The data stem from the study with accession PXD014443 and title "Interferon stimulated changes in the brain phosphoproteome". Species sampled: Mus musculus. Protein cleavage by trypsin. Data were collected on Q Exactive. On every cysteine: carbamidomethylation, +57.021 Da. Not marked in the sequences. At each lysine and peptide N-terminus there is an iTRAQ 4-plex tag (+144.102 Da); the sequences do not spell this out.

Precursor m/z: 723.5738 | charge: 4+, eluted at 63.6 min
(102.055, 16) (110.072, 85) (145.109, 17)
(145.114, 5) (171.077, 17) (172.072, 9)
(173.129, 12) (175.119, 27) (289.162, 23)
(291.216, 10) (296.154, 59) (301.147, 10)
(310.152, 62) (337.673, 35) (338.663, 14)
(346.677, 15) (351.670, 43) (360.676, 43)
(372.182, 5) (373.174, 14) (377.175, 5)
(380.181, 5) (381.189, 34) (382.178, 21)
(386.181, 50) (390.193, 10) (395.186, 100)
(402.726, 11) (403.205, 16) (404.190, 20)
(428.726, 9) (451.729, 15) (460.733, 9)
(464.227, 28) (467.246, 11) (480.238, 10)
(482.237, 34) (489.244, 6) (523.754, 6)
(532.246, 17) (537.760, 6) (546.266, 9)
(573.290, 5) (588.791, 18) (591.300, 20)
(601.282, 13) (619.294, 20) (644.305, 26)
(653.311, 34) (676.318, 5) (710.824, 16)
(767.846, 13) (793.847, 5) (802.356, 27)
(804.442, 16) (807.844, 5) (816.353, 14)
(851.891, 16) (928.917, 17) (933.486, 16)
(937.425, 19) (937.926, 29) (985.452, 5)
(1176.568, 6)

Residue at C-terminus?
It is arginine (R).

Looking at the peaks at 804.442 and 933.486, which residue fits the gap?
The residue matching the gap of 129.044 is glutamate (E), residue mass 129.043.

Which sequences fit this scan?
YSSHTSLGNVS[Phospho]NDENEEKENNR
Reliability: 99%

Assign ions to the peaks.
175.119 → y1
289.162 → y2
403.205 → y3
532.246 → y4
804.442 → y5
402.726 → y5++
933.486 → y6
467.246 → y6++
1176.568 → y8
588.791 → y8++
653.311 → y9++
710.824 → y10++
767.846 → y11++
482.237 → b3
619.294 → b4
310.152 → b4++
360.676 → b5++
404.190 → b6++
460.733 → b7++
489.244 → b8++
546.266 → b9++
386.181 → y3-NH3
644.305 → y9-H2O++
802.356 → y12-H3PO4++
851.891 → y13-H3PO4++
937.425 → y15-H3PO4++
464.227 → b3-H2O
601.282 → b4-H2O
301.147 → b4-H2O++
351.670 → b5-H2O++
395.186 → b6-H2O++
451.729 → b7-H2O++
480.238 → b8-H2O++
591.300 → a4
172.072 → internal GN
102.055 → immonium E
110.072 → immonium H
145.109 → cleaved tag
937.926 → y15-H3PO4++ isotope

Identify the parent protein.
Transcription factor RFX4 (Rfx4, Q7TNK1), residues 30 to 51.

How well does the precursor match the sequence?
The calculated value is m/z 723.5725, and the resulting error is +1.8 ppm.